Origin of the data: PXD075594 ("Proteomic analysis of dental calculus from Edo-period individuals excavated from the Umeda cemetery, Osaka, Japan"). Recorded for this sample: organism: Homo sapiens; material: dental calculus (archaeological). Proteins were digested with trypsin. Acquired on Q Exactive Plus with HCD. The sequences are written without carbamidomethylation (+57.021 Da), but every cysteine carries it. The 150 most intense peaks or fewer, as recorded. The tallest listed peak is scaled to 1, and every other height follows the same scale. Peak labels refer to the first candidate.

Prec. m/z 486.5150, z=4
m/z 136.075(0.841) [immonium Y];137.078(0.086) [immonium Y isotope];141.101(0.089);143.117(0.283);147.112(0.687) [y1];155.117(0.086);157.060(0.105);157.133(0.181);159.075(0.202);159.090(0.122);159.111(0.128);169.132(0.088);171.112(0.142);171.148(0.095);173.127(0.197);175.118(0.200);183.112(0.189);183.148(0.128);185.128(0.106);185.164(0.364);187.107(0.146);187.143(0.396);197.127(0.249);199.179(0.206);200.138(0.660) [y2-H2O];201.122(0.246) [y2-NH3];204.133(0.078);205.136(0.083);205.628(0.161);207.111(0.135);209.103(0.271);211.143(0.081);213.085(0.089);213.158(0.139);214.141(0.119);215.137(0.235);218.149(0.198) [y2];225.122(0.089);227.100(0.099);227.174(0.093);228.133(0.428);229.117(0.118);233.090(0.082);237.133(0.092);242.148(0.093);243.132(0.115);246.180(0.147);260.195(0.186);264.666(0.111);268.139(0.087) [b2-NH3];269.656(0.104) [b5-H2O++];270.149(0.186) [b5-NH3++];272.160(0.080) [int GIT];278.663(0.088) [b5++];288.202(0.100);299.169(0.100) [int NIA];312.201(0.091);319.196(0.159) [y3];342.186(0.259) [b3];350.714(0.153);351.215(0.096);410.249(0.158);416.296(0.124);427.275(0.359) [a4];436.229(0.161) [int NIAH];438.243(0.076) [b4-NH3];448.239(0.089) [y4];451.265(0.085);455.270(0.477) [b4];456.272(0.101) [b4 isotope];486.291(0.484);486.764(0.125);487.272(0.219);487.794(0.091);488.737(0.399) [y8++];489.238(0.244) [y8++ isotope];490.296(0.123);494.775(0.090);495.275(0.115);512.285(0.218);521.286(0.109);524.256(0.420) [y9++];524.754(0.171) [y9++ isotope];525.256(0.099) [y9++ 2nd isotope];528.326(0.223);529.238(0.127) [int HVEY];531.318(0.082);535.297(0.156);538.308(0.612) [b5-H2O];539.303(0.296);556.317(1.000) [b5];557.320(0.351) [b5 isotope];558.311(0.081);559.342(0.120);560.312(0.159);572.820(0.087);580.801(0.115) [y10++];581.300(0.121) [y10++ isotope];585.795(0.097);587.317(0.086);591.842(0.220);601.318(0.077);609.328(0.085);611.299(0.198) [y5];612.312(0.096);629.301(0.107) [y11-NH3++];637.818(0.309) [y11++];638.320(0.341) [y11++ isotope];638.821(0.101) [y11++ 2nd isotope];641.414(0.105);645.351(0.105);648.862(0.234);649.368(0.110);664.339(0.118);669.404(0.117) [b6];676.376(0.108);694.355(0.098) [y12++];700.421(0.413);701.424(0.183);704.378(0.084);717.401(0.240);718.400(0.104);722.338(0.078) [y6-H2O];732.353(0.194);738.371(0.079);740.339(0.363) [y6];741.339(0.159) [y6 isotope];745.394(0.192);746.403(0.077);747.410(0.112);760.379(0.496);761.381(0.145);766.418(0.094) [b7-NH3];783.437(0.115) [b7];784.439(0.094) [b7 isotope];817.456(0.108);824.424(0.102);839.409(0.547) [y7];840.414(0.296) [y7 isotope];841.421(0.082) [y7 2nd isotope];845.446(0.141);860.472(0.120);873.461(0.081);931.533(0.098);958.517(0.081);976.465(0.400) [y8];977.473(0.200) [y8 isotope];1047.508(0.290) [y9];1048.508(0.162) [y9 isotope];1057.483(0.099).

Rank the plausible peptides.
QRGITINIAHVEYETAK
Reliability: very strong

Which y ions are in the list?
y1, y2, y3, y4, y5, y6, y7, y8, y9, y10, y11 and y12.

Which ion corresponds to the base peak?
The peak at m/z 556.317 is the ion b5, which here means the first 5 residues (QRGIT), charge 1+.

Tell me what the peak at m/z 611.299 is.
At m/z 611.299: y5, corresponding to the last 5 residues (YETAK), charge 1+.

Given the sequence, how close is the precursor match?
Computed m/z 486.5141, giving +1.9 ppm error.